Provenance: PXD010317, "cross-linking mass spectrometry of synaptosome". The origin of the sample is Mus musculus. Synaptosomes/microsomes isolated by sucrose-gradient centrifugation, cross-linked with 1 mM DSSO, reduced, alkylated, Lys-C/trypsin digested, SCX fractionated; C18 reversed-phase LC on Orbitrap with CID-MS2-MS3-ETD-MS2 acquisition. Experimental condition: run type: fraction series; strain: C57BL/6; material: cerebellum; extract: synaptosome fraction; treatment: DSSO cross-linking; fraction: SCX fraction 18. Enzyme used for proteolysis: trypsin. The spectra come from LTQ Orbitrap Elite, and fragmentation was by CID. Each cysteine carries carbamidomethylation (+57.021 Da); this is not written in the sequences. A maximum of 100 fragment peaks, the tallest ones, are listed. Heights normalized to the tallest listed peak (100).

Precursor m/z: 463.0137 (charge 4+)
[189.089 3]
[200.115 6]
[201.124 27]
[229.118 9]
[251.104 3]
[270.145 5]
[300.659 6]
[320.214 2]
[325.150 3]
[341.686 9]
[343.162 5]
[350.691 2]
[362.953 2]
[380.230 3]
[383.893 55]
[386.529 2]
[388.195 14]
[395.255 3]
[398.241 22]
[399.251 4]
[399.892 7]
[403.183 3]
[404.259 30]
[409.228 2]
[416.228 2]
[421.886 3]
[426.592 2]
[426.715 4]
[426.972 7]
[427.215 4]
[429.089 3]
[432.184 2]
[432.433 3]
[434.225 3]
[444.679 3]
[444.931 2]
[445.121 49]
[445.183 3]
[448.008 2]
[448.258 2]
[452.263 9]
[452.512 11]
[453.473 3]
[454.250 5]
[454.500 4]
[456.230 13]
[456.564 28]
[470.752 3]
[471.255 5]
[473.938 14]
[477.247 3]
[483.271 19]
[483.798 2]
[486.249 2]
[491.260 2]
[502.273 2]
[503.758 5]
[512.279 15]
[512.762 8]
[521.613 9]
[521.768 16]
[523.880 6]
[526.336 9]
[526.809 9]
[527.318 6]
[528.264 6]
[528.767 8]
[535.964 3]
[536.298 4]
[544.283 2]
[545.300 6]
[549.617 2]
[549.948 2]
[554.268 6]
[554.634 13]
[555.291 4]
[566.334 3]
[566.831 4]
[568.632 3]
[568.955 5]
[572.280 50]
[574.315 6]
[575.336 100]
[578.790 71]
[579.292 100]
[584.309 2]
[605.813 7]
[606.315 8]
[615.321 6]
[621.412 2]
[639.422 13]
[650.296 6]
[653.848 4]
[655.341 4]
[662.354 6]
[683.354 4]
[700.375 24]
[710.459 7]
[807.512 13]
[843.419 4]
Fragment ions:
398.241  y4
526.336  y5
639.422  y6
320.214  y6++
710.459  y7
807.512  y8
404.259  y8++
526.809  y11++
575.336  y12++
383.893  y12+++
426.592  y13+++
200.115  b1
388.195  b3
572.280  b5
700.375  b6
350.691  b6++
486.249  b9++
521.768  b10++
605.813  b12++
662.354  b13++
535.964  b16+++
380.230  y4-H2O
566.334  y12-H2O++
554.268  b5-H2O
683.354  b6-NH3
341.686  b6-H2O++
434.225  b8-NH3++
477.247  b9-H2O++
512.762  b10-H2O++
653.848  b13-NH3++
544.283  a5
189.089  int TS
343.162  int PSSA
584.309  int PSKPSS
536.298  b16+++ iso1
566.831  y12-H2O++ iso1
606.315  b12++ iso1
Candidates, best first:
1) (+43.01)-RTSPSKPSSAPALKPGPK (0.40)
Measured neutral mass: 1848.026 Da